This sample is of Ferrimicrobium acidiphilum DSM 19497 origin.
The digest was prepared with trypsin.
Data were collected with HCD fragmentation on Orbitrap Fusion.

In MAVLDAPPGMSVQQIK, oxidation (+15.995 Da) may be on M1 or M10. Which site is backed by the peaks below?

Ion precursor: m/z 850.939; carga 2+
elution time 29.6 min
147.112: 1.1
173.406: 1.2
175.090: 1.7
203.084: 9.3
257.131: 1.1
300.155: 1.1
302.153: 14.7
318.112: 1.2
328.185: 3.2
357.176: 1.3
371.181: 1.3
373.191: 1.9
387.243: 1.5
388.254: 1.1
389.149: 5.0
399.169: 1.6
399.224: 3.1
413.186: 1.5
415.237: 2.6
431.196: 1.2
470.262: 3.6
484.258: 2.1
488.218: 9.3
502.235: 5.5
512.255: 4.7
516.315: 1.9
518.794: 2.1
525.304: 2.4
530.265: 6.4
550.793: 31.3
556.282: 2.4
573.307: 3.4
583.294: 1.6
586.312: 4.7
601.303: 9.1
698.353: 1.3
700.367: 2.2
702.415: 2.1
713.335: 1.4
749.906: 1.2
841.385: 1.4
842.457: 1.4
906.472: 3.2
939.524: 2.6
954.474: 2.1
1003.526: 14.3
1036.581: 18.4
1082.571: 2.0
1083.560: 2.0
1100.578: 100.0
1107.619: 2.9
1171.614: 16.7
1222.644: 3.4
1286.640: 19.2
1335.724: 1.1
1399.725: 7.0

Site: M10. Peptide: MAVLDAPPGM[Oxidation]SVQQIK. Putting the modification on M10 matches y10^2 at 550.793, y10 at 1100.578 and y12 at 1286.640; putting it on M1 does not.

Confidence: 99%
Peak assignments: y10 1100.578; y10^2 550.793; y12 1286.640; y10-CH4SO 1036.581; y11 1171.614; b3 302.153; y9 1003.526; internal PGM[Oxidation]SV 488.218; b2 203.084; b6 601.303; y13 1399.725; b5 530.265; internal PGM[Oxidation]S 389.149; b5-H2O 512.255; y11^2 586.312; y12-CH4SO 1222.644; a6 573.307; internal VLD 328.185; y8 906.472; internal AVLD 399.224; y11-CH4SO 1107.619; y9-CH4SO 939.524; b4 415.237; y13^2 700.367; y6 702.415; y10-CH4SO^2 518.794; y10-H2O 1082.571; y10-NH3 1083.560; y4 516.315; a2 175.090; b6-H2O 583.294; internal PPGM[Oxidation] 399.169; a4 387.243; b7 698.353; y14^2 749.906; y1 147.112; y13-CH4SO 1335.724; internal LDA 300.155; y3 388.254